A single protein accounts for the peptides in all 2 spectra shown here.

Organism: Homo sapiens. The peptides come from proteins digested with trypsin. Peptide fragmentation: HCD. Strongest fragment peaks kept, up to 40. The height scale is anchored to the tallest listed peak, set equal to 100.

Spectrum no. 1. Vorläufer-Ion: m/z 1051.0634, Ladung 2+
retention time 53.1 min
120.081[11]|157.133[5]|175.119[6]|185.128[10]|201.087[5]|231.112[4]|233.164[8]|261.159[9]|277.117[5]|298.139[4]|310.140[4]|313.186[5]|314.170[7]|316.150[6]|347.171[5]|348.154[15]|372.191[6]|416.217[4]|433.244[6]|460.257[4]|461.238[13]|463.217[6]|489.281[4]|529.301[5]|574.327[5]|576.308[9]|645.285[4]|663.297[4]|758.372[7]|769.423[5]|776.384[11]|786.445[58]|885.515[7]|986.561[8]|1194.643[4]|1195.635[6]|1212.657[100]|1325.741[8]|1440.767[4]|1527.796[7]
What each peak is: 175.119: y1 +R | 489.281: y4 +TVN | 576.308: y5 +S | 786.445: y7 +PL | 885.515: y8 +V | 986.561: y9 +T | 1212.657: y11 +PE | 1325.741: y12 +I | 1440.767: y13 +D | 1527.796: y14 +S | 185.128: b2 +IA | 314.170: b3 +Q(+0.98) | 461.238: b4 +F | 574.327: b5 +L | 776.384: b7 +SD | 769.423: y7-NH3 | 1194.643: y11-H2O | 1195.635: y11-NH3 | 758.372: b7-H2O | 157.133: a2 | 433.244: a4 | 201.087: internal AQ(+0.98) | 233.164: internal FL-CO | 261.159: internal FL | 277.117: internal Q(+0.98)F | 298.139: internal LSD-H2O | 316.150: internal LSD | 348.154: internal AQ(+0.98)F | 463.217: internal FLSD | 120.081: immonium F
Ranking:
  IAQ(+0.98)FLSDIPETVPLSTVNR (99%)

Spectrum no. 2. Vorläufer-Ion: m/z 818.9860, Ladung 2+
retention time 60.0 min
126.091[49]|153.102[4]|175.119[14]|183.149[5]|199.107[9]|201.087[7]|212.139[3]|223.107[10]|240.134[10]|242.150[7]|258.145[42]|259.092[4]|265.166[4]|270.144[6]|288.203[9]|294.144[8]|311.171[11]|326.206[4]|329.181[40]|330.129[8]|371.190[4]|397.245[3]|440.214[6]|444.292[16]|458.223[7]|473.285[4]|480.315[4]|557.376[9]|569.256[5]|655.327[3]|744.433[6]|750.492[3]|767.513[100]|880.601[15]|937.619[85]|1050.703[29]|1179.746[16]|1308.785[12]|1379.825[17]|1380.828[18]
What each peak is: 175.119: y1 +R | 288.203: y2 +L | 444.292: y4 +GV | 557.376: y5 +L | 767.513: y7 +PI | 880.601: y8 +L | 937.619: y9 +G | 1050.703: y10 +L | 1179.746: y11 +E | 1308.785: y12 +E | 1379.825: y13 +A | 258.145: b2 +(+42.01)-SK | 329.181: b3 +A | 458.223: b4 +E | 750.492: y7-NH3 | 240.134: b2-H2O | 311.171: b3-H2O | 440.214: b4-H2O | 569.256: b5-H2O | 201.087: internal AE | 259.092: internal EE | 330.129: internal AEE | 480.315: internal PILGV | 1380.828: y13 iso1
Ranking:
  (+42.01)-SKAEELGLPILGVLR (98%)

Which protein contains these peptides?
3-ketoacyl-CoA thiolase, peroxisomal (ACAA1, P09110).

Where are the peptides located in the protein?
IAQFLSDIPETVPLSTVNR (103-121), SKAEELGLPILGVLR (291-305).

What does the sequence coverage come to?
34 of 424 amino acid residues (8%).